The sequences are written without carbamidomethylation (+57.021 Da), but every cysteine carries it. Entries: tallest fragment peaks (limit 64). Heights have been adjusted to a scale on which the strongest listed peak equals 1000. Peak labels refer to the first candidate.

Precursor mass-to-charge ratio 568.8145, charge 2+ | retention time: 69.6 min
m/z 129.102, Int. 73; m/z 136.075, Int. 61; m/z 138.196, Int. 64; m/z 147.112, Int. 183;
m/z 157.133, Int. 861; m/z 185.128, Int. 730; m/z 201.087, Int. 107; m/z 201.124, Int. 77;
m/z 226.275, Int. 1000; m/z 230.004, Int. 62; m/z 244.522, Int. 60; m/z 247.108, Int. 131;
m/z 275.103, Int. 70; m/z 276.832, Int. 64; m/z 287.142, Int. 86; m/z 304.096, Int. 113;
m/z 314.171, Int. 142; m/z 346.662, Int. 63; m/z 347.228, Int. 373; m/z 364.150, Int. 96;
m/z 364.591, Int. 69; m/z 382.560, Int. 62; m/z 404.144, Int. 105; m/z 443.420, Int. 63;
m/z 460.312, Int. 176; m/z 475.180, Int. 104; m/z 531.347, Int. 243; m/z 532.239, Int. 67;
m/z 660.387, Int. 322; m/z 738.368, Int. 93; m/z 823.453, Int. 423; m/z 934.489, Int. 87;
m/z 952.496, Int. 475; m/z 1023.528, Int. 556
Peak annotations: y(1) 147.112; y(3) 347.228; y(4) 460.312; y(5) 531.347; y(6) 660.387; y(7) 823.453; y(8) 952.496; y(9) 1023.528; b(2) 185.128; b(3) 314.171; y(1)-18 129.102; y(8)-18 934.489; a(2) 157.133; internal AE 201.087; internal LS 201.124; internal AEY 364.150; imm(Y) 136.075
Leading candidate: LAEYEALSLK
Posterior probability: 99%
Competing matches: none
Modified residues: none; Formula: C52H85N11O17; Intensity explained: 69%; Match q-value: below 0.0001; Protein match: ABC transporter domain-containing protein (CHLRE_07g335400v5, A8JCJ9); Residues: 192-201

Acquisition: Species listed for the study: Synechocystis sp. PCC 6803 and Chlamydomonas reinhardtii. Sample conditions: extract: co-immunoprecipitation eluate, in-gel trypsin digest. Proteolysis: trypsin. MS/MS fragmentation: HCD.